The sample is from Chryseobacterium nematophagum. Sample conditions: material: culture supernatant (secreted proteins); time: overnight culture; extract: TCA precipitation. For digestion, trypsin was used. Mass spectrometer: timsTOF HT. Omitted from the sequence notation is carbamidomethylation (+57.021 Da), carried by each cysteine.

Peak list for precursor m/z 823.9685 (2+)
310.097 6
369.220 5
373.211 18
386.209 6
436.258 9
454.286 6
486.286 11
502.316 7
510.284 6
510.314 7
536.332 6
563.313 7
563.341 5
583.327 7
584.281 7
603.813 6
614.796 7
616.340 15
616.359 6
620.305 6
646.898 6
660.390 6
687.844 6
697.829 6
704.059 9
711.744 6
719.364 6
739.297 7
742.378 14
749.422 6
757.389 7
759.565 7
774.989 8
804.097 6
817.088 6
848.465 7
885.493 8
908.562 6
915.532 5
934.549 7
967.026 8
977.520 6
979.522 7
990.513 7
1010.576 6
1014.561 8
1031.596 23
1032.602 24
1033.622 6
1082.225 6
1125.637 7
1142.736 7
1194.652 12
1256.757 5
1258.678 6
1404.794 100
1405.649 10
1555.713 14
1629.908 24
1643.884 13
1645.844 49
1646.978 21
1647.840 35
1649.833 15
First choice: NKPIYPLWIFLDK (very likely, 90%)
Mods: none; Intensity explained: 29%; Bonds covered: 5 of 12; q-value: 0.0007; Measured neutral mass: 1645.922 Da
Fragment assignments: y7 934.549 | y8 1031.596 | y9 1194.652 | y11 1404.794 | b5 616.340 | b9 1125.637 | y8-NH3 1014.561 | b4-NH3 436.258 | y8 iso1 1032.602